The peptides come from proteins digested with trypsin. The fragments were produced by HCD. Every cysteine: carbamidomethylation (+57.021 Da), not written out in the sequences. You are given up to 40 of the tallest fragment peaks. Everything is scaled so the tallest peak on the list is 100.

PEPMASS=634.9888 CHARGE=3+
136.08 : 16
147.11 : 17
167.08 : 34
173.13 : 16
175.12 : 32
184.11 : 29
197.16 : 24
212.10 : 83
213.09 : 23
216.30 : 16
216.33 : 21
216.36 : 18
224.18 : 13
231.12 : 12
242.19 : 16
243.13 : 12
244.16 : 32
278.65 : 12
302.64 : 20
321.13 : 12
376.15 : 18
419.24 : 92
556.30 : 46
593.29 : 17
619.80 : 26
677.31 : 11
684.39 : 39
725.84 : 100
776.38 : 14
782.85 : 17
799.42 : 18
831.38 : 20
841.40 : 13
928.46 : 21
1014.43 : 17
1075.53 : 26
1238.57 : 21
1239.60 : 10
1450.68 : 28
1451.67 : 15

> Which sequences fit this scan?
{"KIPNPDYFEDKHPFR": "99%"}

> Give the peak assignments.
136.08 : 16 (Y immonium)
147.11 : 17 (unknown)
167.08 : 34 (unknown)
173.13 : 16 (unknown)
175.12 : 32 (y1+)
184.11 : 29 (internal PN-CO)
197.16 : 24 (unknown)
212.10 : 83 (internal PN)
213.09 : 23 (internal PD)
216.30 : 16 (unknown)
216.33 : 21 (unknown)
216.36 : 18 (unknown)
224.18 : 13 (b2-H2O+)
231.12 : 12 (unknown)
242.19 : 16 (b2+)
243.13 : 12 (unknown)
244.16 : 32 (unknown)
278.65 : 12 (y4++)
302.64 : 20 (unknown)
321.13 : 12 (unknown)
376.15 : 18 (internal PDY)
419.24 : 92 (y3+)
556.30 : 46 (y4+)
593.29 : 17 (unknown)
619.80 : 26 (y9++)
677.31 : 11 (y10++)
684.39 : 39 (y5+)
725.84 : 100 (y11++)
776.38 : 14 (unknown)
782.85 : 17 (y12++)
799.42 : 18 (y6+)
831.38 : 20 (y13++)
841.40 : 13 (unknown)
928.46 : 21 (y7+)
1014.43 : 17 (unknown)
1075.53 : 26 (y8+)
1238.57 : 21 (unknown)
1239.60 : 10 (unknown)
1450.68 : 28 (y11+)
1451.67 : 15 (unknown)

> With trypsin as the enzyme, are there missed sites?
2: after K1 and K11.

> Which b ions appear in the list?
b2.

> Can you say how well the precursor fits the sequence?
We calculate m/z 634.9881, so the error is +1.1 ppm.

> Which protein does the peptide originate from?
Calnexin (EmuJ_000875100, A0A068YFY2), residues 391 to 405.